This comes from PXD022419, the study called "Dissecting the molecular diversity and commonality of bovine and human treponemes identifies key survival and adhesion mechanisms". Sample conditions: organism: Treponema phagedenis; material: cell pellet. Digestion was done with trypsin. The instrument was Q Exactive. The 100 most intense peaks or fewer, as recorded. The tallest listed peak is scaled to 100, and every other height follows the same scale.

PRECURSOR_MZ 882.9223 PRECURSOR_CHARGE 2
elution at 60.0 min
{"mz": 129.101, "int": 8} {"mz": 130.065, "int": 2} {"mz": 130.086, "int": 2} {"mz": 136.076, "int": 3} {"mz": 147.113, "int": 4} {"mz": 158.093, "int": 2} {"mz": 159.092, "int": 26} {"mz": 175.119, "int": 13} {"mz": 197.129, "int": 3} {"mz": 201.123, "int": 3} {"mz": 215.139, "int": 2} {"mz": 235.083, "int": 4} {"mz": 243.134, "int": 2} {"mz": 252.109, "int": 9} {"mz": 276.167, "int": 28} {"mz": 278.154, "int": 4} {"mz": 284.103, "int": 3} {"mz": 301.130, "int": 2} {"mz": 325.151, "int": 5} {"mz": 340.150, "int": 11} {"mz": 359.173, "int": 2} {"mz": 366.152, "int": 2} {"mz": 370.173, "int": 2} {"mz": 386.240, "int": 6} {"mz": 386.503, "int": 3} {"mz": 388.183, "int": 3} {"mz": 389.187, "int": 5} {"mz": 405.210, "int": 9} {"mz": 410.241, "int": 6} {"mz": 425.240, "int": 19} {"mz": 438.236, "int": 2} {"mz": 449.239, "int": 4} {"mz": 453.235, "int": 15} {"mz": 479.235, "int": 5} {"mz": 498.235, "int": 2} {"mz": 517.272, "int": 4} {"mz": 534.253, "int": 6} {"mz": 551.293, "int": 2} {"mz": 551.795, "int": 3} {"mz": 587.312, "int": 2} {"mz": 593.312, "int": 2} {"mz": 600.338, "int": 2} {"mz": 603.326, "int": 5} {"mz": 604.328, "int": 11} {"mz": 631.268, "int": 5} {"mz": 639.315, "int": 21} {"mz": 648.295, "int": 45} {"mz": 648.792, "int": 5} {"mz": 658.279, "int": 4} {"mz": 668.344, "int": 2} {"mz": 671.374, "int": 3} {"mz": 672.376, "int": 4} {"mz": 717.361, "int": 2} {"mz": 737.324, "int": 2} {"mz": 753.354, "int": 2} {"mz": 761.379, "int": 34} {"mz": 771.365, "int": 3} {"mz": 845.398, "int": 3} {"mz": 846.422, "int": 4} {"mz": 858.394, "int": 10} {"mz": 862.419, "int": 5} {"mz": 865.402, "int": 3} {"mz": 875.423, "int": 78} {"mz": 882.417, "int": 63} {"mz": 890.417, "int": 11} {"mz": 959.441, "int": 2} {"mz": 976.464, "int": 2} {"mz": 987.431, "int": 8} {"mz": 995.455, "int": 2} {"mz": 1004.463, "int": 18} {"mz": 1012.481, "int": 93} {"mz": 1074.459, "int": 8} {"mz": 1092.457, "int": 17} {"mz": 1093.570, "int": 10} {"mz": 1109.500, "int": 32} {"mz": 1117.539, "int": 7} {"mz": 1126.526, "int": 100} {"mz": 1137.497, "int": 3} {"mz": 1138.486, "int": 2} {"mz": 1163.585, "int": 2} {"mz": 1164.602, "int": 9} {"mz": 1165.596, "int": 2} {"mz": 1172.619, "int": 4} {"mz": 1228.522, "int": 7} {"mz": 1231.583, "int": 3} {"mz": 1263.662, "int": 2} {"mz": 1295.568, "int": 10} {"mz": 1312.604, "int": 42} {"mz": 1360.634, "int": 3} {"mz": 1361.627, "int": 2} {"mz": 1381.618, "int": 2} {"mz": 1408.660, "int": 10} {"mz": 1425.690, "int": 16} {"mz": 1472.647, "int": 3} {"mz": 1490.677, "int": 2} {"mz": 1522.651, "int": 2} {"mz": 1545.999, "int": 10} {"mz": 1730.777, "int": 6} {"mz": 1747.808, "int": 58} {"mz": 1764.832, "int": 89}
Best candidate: [-17.0265]-QLDLWNHNINEETR (confidence 99%)
Formula: C76H113N23O26 | Monoisotopic mass: 1763.8227 Da | Explained intensity: 70% | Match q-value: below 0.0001 | Precursor neutral mass: 1763.830 Da | Stretches of unproven order: Q1-D3
Annotated peaks:
158.093,y1-NH3
159.092,imm(W)
175.119,y1
197.129,a2
252.109,int(NH)
276.167,y2
301.130,int(WN)
340.150,b3
366.152,int(NHN)
388.183,y3-NH3
405.210,y3
425.240,a4
453.235,b4
479.235,int(NHNI)
498.235,y8-NH3(2+)
534.253,y4
631.268,y5-NH3
639.315,b5
648.295,y5
753.354,b6
761.379,y6
858.394,y7-NH3
862.419,a7
875.423,y7
890.417,b7
976.464,a8
987.431,b8-NH3
995.455,y8-NH3
1004.463,b8
1012.481,y8
1109.500,y9-NH3
1117.539,b9
1126.526,y9
1231.583,b10
1295.568,y10-NH3
1312.604,y10
1360.634,b11
1361.627,b11 iso1
1408.660,y11-NH3
1425.690,y11
1472.647,b12-NH3
1764.832,p